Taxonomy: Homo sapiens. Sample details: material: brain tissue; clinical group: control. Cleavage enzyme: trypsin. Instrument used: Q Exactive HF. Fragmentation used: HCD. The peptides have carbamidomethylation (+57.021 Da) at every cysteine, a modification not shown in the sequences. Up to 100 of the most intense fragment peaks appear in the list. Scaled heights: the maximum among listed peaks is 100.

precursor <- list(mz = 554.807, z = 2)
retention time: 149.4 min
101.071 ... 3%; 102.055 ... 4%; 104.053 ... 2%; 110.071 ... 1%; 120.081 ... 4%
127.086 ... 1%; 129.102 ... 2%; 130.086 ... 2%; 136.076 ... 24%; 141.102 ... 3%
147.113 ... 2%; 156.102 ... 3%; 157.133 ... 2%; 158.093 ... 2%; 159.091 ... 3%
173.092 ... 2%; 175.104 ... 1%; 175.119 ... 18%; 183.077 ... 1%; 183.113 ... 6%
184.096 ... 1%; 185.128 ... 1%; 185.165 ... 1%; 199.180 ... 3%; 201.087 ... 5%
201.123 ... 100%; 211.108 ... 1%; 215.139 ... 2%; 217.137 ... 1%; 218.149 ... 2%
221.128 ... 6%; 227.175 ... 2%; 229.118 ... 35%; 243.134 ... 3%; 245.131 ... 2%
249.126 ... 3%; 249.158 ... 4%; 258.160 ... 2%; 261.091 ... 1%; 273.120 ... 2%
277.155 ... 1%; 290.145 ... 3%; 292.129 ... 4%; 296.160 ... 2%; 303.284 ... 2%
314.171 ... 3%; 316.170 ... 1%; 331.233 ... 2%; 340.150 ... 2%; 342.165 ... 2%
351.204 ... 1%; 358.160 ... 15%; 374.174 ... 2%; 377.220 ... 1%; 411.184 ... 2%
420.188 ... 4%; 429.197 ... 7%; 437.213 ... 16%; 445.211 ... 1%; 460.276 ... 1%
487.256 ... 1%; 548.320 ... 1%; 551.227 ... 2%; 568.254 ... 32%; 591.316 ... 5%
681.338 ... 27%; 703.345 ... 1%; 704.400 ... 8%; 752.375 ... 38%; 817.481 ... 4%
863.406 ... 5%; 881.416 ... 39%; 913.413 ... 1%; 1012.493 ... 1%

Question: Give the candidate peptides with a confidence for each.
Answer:
* GAYLLMELAK: firm, 99%

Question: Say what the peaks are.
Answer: 101.07 = a2, 102.06 = imm. E, 104.05 = imm. M, 129.10 = y1-18, 130.09 = y1-17, 136.08 = imm. Y, 147.11 = y1, 201.12 = y2-17, 218.15 = y2, 292.13 = b3, 296.16 = y5^2+, 314.17 = int(ELA), 331.23 = y3, 374.17 = int(LME), 445.21 = int(MELA), 460.28 = y4, 487.26 = int(LLME), 591.32 = y5, 704.40 = y6, 817.48 = y7
Likely interfering peptide: DLEALMFDR (2+), giving 175.12 = y1, 229.12 = b2, 290.15 = y2, 358.16 = b3, 429.20 = b4, 437.21 = y3, 568.25 = y4, 681.34 = y5, 752.38 = y6, 881.42 = y7